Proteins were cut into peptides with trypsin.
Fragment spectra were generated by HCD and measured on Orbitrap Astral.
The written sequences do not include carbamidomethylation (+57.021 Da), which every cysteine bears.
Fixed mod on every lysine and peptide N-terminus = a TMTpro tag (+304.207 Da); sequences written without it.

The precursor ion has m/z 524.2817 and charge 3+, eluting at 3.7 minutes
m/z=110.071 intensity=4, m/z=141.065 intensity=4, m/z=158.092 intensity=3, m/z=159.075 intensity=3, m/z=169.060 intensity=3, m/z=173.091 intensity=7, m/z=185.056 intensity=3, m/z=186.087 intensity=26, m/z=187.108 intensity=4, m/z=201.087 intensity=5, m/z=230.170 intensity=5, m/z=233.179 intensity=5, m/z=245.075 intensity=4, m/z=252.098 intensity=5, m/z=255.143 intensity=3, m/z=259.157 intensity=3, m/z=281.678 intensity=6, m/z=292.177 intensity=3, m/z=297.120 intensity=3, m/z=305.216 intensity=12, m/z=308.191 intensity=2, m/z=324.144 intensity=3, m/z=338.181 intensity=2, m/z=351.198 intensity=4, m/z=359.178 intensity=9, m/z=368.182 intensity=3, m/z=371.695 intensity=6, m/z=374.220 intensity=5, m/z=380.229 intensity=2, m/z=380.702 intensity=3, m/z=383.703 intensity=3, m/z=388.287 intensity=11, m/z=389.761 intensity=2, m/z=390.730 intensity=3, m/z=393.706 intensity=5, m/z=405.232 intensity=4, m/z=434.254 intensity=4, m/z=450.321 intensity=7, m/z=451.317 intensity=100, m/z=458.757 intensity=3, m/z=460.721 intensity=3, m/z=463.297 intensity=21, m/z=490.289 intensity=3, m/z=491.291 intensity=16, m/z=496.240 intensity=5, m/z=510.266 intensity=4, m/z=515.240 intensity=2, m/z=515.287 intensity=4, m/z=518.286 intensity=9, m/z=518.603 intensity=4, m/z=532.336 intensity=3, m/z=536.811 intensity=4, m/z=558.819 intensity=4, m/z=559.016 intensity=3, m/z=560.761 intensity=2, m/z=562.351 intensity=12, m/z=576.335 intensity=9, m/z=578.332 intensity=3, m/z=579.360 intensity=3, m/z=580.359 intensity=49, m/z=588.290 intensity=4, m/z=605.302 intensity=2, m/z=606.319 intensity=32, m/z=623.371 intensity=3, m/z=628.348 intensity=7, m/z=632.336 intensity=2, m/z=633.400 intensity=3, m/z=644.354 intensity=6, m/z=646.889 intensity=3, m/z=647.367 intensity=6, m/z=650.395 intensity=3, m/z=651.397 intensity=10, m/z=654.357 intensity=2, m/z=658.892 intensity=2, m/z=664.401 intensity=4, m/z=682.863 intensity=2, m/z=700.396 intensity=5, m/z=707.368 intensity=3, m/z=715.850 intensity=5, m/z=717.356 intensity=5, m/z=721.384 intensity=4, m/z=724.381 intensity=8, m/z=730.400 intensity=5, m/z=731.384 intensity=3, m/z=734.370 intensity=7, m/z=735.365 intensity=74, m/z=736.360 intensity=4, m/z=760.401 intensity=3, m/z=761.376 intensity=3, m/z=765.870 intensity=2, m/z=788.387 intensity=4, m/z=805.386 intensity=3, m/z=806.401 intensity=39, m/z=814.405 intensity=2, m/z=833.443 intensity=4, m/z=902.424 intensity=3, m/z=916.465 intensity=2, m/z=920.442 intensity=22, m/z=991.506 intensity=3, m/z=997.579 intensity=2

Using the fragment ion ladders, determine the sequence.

The precursor sits at m/z 524.2817 with charge 3+, so the neutral mass is 1569.823 Da.

Series: y; read from: C-terminus; start: water plus a proton (19.018):
y1 451.317: +432.299 = K(+304.21)
y2 580.359: +129.042 = E
y3 651.397: +71.038 = A
What remains between the final y ion and the whole peptide (MH+)? 919.43 = a stretch of undetermined residues

b fragments, read from the N-terminus, starting with one proton (1.007):
b1 491.291: +490.284 = W with the terminal +304.21
b2 606.319: +115.028 = D
b3 735.365: +129.046 = E
b4 806.401: +71.036 = A
b5 920.442: +114.041 = N
From the last b ion up to MH+ less water: 632.38 = a stretch of undetermined residues

The peptide that matches is WDEANAEK, with a calculated mass of 1569.828 Da.

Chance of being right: 99%
Explained peaks:
internal AN-CO	158.092
internal EA-CO	173.091
internal AN	186.087
internal EA	201.087
internal DE	245.075
y2-H2O++	281.678
y4-H2O++	374.220
y1+	451.317
a1+	463.297
b1+	491.291
p-NH3+++	518.603
y2-H2O+	562.351
a2+	578.332
y2+	580.359
b2+	606.319
y3+	651.397
a3+	707.368
b3-H2O+	717.356
b3+	735.365
b4-H2O+	788.387
b4+	806.401
b5-H2O+	902.424
b5+	920.442